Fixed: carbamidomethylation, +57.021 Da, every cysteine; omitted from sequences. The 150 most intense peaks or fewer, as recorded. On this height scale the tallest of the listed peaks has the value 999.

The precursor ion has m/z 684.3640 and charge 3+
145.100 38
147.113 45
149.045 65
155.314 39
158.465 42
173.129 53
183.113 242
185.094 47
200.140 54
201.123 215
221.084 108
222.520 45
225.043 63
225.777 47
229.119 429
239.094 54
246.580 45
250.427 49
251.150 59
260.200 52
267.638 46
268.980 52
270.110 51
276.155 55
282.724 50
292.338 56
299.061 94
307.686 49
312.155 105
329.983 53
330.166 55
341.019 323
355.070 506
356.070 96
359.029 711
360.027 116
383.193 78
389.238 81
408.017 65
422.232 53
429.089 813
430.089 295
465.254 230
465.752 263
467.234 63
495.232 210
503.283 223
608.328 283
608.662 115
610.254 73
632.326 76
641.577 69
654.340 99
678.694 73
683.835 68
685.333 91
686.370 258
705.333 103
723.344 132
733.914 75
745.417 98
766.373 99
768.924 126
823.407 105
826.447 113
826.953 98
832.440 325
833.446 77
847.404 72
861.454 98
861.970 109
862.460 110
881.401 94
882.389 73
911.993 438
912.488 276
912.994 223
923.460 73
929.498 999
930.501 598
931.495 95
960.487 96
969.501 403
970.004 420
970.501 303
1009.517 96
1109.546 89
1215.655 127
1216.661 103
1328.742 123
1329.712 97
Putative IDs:
#1 IDTANAHLSAKPSIENLEK	0.99
Chemical formula: C88H147N25O31
Error: +0.3 ppm
Matched intensity: 53%
From protein: Trigger factor (tig, A0AAE7ANJ9)
Residues: 8-26
Organism: Helicobacter pylori
Residues whose order the peaks leave open: A4-N5, A6-H7, A10-K11
Interpreted peaks:
| m/z | ion |
|---|---|
| 147.11 | y1 |
| 185.09 | int(PS) |
| 200.14 | int(AK) |
| 201.12 | a2 |
| 229.12 | b2 |
| 251.15 | int(HL) |
| 276.16 | y2 |
| 312.16 | b3-H2O |
| 330.17 | b3 |
| 383.19 | b4-H2O |
| 389.24 | y3 |
| 465.25 | y8++ |
| 465.75 | y8++ iso1 |
| 503.28 | y4 |
| 608.33 | y11++ |
| 632.33 | y5 |
| 678.69 | precursor-NH3+++ |
| 705.33 | b7-H2O |
| 723.34 | b7 |
| 745.42 | y6 |
| 768.92 | y14++ |
| 823.41 | b16-NH3++ |
| 832.44 | y7 |
| 833.45 | y7 iso1 |
| 861.45 | y16++ |
| 911.99 | y17++ |
| 912.49 | y17++ iso1 |
| 912.99 | y17++ iso2 |
| 923.46 | b9 |
| 929.50 | y8 |
| 930.50 | y8 iso1 |
| 960.49 | y18-H2O++ |
| 969.50 | y18++ |
| 970.00 | y18++ iso1 |
| 970.50 | y18++ iso2 |
| 1215.66 | y11 |
| 1216.66 | y11 iso1 |
| 1328.74 | y12 |

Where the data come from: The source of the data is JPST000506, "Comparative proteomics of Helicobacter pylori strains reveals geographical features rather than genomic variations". Bacterial cell lysates digested with trypsin, with phosphopeptide analysis; LC-MS/MS on Q Exactive and TripleTOF 5600 instruments. Recorded for this sample: organism: Helicobacter pylori. The enzyme used for digestion was trypsin.